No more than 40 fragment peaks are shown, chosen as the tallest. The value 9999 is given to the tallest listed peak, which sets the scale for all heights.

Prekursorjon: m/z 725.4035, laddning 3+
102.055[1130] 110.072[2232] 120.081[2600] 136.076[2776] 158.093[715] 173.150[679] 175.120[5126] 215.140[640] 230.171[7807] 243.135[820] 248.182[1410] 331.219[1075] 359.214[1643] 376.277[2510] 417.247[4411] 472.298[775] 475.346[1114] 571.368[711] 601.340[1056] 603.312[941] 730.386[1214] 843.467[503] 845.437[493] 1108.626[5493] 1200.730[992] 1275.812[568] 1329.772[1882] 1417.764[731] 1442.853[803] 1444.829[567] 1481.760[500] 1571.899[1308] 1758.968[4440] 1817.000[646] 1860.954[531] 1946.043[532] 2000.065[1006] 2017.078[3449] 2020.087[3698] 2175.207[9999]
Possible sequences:
1. [TMT6plex]-ELEELK[TMT6plex]EIEADLER [99%]
Modified residues: a TMT 6/10/11-plex tag on the N-terminus and a TMT 6/10/11-plex tag on K6 | Monoisotopic mass: 2173.1884 Da | Error: +0.1 ppm | Share of listed intensity explained: 41% | Bond coverage: 11 of 13 | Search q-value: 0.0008 | Source protein: Kinetochore protein Spc24 (SPC24, Q8NBT2) | Residues: 107-120 | Precursor neutral mass: 2173.189 Da | Stretches of unproven order: A10-D11, L12-E13
Peak assignments: {"immonium E": 102.055, "y1-NH3": 158.093, "y1": 175.120, "tag ion": 230.171, "a1": 331.219, "b1": 359.214, "y3": 417.247, "b2": 472.298, "b3": 601.340, "y5": 603.312, "b4": 730.386, "b5": 843.467, "y7": 845.437, "b6": 1200.730, "b7": 1329.772, "b8": 1442.853, "y10": 1444.829, "b9": 1571.899}

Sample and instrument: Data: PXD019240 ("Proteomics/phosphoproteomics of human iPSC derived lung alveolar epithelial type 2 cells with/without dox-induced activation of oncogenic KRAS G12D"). Organism: Homo sapiens. Recorded for this sample: strain: iPSC line with NKX2-1 GFP and SFTPC tdTomato reporters; material: iPSC-derived alveolar epithelial type 2 cells; genotype: doxycycline-inducible KRAS G12D in AAVS1; extract: whole proteome; tmt mix: doxycycline vs vehicle. Cleavage enzyme: trypsin. Analysis was carried out on Q Exactive HF-X. The software merged each recognised isotope cluster into one peak at charge 1.